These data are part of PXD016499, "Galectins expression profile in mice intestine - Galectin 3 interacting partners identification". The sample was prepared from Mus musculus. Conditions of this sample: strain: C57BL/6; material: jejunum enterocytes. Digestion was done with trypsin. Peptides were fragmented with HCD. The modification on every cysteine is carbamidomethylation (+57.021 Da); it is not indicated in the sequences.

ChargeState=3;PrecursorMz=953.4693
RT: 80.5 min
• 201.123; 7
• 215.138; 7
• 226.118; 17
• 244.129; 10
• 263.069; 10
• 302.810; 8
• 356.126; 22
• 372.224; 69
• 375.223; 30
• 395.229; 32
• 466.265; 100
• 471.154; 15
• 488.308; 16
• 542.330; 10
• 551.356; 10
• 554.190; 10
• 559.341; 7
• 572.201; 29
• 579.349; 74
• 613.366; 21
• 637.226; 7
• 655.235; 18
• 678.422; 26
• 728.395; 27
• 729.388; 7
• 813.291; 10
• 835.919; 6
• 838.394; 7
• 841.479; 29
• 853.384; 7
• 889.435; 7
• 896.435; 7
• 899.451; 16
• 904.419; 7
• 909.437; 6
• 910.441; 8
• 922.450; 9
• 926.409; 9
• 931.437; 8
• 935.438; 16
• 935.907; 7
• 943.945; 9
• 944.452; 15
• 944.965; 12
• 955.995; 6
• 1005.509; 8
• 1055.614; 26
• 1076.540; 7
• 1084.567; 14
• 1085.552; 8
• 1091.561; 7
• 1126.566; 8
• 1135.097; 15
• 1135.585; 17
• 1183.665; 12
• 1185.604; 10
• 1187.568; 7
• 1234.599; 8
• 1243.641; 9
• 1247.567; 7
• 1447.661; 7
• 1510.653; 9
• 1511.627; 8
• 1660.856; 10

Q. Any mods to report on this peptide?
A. Modified: yes (oxidation on M3).

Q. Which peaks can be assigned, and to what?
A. 356.13 b3-H2O, 372.22 y3, 471.15 b4-H2O, 542.33 y5, 572.20 b5-H2O, 613.37 y6, 728.40 y7, 841.48 y8, 899.45 y16²⁺, 956.00 y17²⁺, 1055.61 y10, 1084.57 y20²⁺, 1126.57 y21-NH3²⁺, 1135.10 y21²⁺, 1183.67 y11, 1185.60 y22²⁺, 1510.65 b14-H2O, 1511.63 b14-NH3, 1660.86 y15

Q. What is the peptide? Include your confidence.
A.
1) EPM(ox)DTTSAVIHSENFQTLLDAGLPQK	0.90
2) EP(ox)MDTTSAVIHSENFQTLLDAGLPQK	0.05
Too few site-determining ions to place the modification firmly.

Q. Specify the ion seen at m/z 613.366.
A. m/z 613.366 is y6: the last 6 residues (AGLPQK), charge 1+.